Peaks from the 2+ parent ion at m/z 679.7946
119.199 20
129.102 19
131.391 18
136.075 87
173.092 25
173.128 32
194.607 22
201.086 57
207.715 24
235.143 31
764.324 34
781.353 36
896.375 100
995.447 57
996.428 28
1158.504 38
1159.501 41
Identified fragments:
* 781.353 = y6
* 896.375 = y7 +D
* 995.447 = y8 +V
* 1158.504 = y9 +Y
* 201.086 = b2 +AE
* 764.324 = y6-NH3
* 173.092 = a2
* 136.075 = imm Y
* 1159.501 = y9 13C
Proposed peptide: AEYVDQYDAER (prob. 90%)
Modifications: none
Precursor error: -2.9 ppm
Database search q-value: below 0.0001
Species: Saccharomyces cerevisiae
Neutral mass: 1357.575 Da
Order not shown by the fragments: A1-E2, Q6-R11

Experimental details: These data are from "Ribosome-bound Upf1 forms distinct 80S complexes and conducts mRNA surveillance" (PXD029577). Taxonomy: Saccharomyces cerevisiae. Sample conditions: method: Orbitrap Fusion Lumos, C-terminal FLAG tag dataset. Enzymatic digestion was performed using trypsin.